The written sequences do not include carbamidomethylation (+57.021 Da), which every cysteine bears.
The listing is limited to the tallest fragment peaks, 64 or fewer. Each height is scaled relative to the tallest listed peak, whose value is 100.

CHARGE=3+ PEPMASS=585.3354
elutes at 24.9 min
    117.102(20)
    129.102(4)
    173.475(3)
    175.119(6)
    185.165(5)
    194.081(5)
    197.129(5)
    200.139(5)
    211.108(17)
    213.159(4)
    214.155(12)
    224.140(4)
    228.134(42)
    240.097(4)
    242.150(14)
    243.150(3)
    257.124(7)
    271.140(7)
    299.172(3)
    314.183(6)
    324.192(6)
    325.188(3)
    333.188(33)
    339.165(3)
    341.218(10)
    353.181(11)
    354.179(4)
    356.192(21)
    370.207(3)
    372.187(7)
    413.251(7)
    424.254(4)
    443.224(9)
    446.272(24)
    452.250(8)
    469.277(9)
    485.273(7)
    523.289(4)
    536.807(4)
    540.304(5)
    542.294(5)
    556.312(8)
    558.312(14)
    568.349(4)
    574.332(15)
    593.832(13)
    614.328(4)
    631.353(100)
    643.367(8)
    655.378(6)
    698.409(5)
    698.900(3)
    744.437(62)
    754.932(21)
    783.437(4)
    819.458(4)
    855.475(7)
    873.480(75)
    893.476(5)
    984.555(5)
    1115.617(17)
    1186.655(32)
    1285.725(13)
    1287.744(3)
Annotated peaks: 175.119 (y1); 333.188 (y3); 446.272 (y4); 574.332 (y5); 631.353 (y6); 744.437 (y7); 873.480 (y8); 1115.617 (y9); 558.312 (y9++); 1186.655 (y10); 593.832 (y10++); 1285.725 (y11); 643.367 (y11++); 228.134 (b2); 356.192 (b3); 469.277 (b4); 568.349 (b5); 614.328 (y6-NH3); 855.475 (y8-H2O); 754.932 (y13-H2O++); 819.458 (y14-NH3++); 211.108 (b2-NH3); 339.165 (b3-NH3); 452.250 (b4-NH3); 200.139 (a2); 185.165 (internal LV-CO); 213.159 (internal LV); 214.155 (internal QL-CO); 242.150 (internal QL); 257.124 (internal QQ); 299.172 (internal LGQ); 314.183 (internal AK(+114.04)); 341.218 (internal QLV); 354.179 (internal K(+114.04)E-H2O); 370.207 (internal QQL); 372.187 (internal K(+114.04)E); 413.251 (internal VAK(+114.04)); 443.224 (internal AK(+114.04)E); 485.273 (internal K(+114.04)EL); 542.294 (internal VAK(+114.04)E); 556.312 (internal AK(+114.04)EL)
Peptide matches:
1. VQQLVAK(+114.04)ELGQIGTR (0.99)
Chemical formula: C75H132N24O24
Calculated mass: 1752.9846 Da
Precursor mass error: -0.1 ppm
Explained intensity: 84%
Protein's organism: Mus musculus
Stretches of unproven order: V1-Q2, G13-T14

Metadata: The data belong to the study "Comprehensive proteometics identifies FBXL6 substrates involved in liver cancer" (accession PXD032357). This sample is of Mus musculus origin. Recorded for this sample: material: liver tissue; health: tumour-adjacent tissue. Protease for the digest: trypsin. Recorded with HCD fragmentation (instrument: Orbitrap Fusion).